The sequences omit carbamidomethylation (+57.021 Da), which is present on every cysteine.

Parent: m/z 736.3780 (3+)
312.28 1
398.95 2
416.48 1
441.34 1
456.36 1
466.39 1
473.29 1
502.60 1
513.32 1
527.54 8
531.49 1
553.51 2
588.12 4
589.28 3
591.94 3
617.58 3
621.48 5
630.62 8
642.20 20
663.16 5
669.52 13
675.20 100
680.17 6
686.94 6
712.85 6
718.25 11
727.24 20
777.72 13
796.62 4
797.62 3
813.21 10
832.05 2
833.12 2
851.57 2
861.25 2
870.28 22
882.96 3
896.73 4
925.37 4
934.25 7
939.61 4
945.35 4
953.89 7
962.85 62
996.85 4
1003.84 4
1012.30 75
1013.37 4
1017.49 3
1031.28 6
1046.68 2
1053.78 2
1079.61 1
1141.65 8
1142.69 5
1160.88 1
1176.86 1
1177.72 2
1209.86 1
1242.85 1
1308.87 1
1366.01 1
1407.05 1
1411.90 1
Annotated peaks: y7^2 = 398.95; y10^2 = 527.54; y11^2 = 591.94; b12^2 = 621.48; y18^3 or y6-NH3 = 642.20; y19^3 = 675.20; y20^3 = 712.85; y14^2 = 777.72; y7 = 796.62; y7 M+1 = 797.62; y15^2 = 813.21; y16^2 or b9-H2O = 870.28; b17^2 = 896.73; y17^2 = 934.25; y18^2 = 962.85; y19^2 = 1012.30; b20^2 = 1031.28
Peptide call: AIVGQNAFSHESGIHQDGVLK
Confidence: 99%
Alternatives: -
Formula: C96H151N29O31
Theoretical neutral mass: 2206.1131 Da
Precursor error: -0.4 ppm
Explained intensity: 68%
Bond coverage: 12 of 20

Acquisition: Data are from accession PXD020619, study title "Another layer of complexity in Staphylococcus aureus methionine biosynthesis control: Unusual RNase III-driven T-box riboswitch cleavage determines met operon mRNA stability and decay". The specimen is from Staphylococcus aureus subsp. aureus str. Newman. The sample: strain: Newman; material: cells; medium: chemically defined medium without methionine; treatment: methionine addition after methionine deprivation; dose: 10 mM methionine. Digestion protease: trypsin. MS2 resolution: low (0.5 m/z tolerance).